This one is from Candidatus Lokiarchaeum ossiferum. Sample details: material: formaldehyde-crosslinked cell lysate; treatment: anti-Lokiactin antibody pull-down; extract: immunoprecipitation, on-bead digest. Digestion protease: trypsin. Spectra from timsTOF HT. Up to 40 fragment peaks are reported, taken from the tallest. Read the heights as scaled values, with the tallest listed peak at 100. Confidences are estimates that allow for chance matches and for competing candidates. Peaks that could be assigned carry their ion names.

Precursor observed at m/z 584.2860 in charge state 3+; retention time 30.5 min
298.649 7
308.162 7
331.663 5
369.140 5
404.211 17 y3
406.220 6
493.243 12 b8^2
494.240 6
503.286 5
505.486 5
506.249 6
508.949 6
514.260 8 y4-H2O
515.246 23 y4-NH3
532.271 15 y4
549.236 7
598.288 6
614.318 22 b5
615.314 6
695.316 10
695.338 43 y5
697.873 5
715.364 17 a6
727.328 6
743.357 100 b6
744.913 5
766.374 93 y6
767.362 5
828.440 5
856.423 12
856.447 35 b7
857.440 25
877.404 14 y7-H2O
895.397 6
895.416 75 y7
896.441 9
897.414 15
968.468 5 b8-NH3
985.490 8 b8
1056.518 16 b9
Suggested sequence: KIDEQELEAYQQEK (secure)
Mods: none | Formula: C75H119N19O29 | Monoisotopic mass: 1749.8421 Da | Share of listed intensity explained: 74% | Bond coverage: 7 of 13 | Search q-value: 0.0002 | Order not fixed by the main ion series: K1-Q5, Q12-K14